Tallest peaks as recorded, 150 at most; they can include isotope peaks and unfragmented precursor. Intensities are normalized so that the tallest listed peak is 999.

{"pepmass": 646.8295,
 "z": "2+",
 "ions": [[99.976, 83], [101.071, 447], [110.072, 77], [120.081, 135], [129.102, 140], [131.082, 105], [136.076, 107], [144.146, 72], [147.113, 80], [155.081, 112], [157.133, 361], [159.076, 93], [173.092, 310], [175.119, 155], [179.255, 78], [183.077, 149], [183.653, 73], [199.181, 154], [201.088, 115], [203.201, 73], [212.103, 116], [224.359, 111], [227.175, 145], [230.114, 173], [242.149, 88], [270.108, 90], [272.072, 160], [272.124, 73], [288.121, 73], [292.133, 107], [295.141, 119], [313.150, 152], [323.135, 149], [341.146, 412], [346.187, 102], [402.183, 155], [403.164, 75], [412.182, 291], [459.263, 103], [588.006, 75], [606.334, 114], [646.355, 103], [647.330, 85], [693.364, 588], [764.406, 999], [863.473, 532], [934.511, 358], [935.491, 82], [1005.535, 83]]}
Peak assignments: 175.12 = y1 +R, 346.19 = y3 +NG, 459.26 = y4 +I, 606.33 = y5 +F, 693.36 = y6 +S, 764.41 = y7 +A, 863.47 = y8 +V, 934.51 = y9 +A, 1005.54 = y10 +A, 201.09 = b2 +EA, 288.12 = b3 +S, 183.08 = b2-H2O, 270.11 = b3-H2O, 341.15 = b4-H2O, 412.18 = b5-H2O, 173.09 = a2, 131.08 = int. AS-CO, 159.08 = int. AS, 212.10 = int. ASA-H2O, 230.11 = int. ASA, 242.15 = int. AAV, 120.08 = imm F
First choice: EASAAVASFINGR, good, 90%
Chemical formula: C55H89N17O19
Error: -5.9 ppm
Bonds covered: 10 of 12
Protein's organism: Sordaria macrospora

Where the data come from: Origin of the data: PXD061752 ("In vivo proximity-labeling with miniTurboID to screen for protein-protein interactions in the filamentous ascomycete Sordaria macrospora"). Material from Sordaria macrospora was analysed. Sample conditions: material: mycelium, biotin affinity-enriched proteins; medium: Biomalt maize medium. Digested with trypsin. Run on Q Exactive HF. Charge deconvolution was applied to those fragments whose charge was readable.